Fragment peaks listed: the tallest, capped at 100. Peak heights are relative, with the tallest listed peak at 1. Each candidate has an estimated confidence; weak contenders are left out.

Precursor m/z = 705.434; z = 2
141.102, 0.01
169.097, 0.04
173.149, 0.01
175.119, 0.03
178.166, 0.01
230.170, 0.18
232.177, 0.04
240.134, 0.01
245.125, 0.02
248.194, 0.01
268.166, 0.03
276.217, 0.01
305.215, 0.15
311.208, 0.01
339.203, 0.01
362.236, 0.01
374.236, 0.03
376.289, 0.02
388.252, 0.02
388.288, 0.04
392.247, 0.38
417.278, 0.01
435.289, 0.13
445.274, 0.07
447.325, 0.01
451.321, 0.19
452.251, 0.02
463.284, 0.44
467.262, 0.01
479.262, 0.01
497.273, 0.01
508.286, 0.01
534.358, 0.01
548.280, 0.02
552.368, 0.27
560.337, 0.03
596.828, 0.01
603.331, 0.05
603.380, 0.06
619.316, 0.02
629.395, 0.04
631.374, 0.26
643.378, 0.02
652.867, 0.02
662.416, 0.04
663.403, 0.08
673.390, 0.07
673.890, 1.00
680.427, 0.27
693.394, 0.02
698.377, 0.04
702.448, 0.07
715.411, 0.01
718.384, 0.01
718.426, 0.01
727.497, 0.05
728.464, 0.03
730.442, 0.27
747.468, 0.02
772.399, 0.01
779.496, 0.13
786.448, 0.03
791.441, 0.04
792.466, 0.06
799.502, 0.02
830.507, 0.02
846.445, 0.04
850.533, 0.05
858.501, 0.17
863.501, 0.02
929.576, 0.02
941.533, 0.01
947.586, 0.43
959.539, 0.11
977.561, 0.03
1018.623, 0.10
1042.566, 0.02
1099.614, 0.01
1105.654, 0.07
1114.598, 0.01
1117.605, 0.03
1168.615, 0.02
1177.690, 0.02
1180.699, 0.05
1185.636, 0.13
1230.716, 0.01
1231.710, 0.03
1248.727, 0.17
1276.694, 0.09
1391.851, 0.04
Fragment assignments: 268.166 int IGP, 305.215 cleaved tag, 339.203 int IGPA, 362.236 b1, 435.289 a2, 445.274 b2-18, 451.321 y1, 463.284 b2, 534.358 y2-18, 552.368 y2, 662.416 y4-18, 663.403 y4-17, 680.427 y4, 702.448 a5, 730.442 b5, 830.507 a7, 858.501 b7, 929.576 y7-18, 941.533 b8-18, 947.586 y7
Interpretation: [TMTpro]-GTIGPAGTK[TMTpro], 90%
Molecular formula: C50[13C]14H110N12[15N]4O18; Monoisotopic mass: 1408.8535 Da; Cleavages seen: 5 of 8; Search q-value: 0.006; From protein: Otolin-1 (Otol1, Q4ZJM7); Location: 193-201; Protein's organism: Mus musculus

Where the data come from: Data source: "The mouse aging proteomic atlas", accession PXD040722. Sample: Mus musculus. Proteolysis was carried out with trypsin. Mass spectrometer used: Orbitrap Fusion Lumos.